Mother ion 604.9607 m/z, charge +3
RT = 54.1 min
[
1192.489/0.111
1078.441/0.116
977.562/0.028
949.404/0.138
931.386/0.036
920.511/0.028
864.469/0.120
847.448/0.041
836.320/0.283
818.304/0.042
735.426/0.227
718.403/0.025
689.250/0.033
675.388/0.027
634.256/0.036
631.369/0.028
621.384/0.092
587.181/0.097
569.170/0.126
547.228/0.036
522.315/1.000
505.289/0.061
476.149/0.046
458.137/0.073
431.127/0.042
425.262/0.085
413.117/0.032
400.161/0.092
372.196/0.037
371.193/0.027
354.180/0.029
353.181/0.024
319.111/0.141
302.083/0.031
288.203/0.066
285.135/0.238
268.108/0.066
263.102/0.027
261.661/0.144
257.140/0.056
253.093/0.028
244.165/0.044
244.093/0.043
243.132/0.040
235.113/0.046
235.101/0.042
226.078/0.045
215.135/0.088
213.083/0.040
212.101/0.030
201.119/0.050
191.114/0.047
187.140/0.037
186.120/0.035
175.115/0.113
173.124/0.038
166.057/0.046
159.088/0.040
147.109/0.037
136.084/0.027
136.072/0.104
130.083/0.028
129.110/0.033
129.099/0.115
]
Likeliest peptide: FHDFSSDLENVPHLR
How sure: very strong
Theoretical neutral mass: 1811.8591 Da
Precursor error: +0.6 ppm
Bond coverage: 11 of 14
Neutral mass: 1811.860 Da
Peptide ends: one end was not made by the enzyme
Order taken from the database: F1-H2, S6-D7, L14-R15
Peak annotations:
* 243.132 = internal-LE
* 244.093 = internal-EN
* 253.093 = internal-HD
* 257.140 = a2
* 261.661 = y4 2+
* 263.102 = internal-DF
* 285.135 = b2
* 288.203 = y2
* 400.161 = b3
* 425.262 = y3
* 505.289 = y4-NH3
* 522.315 = y4
* 547.228 = b4
* 621.384 = y5
* 634.256 = b5
* 718.403 = y6-NH3
* 735.426 = y6
* 818.304 = b7-H2O
* 836.320 = b7
* 847.448 = y7-NH3
* 864.469 = y7
* 931.386 = b8-H2O
* 949.404 = b8
* 1078.441 = b9
* 1192.489 = b10

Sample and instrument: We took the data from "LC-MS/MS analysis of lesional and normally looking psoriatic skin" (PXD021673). The sample was taken from Homo sapiens. The sample: material: healthy skin; clinical group: healthy volunteer. The sample was digested using trypsin. The fragmentation method was HCD, and the measurements were made on Q Exactive.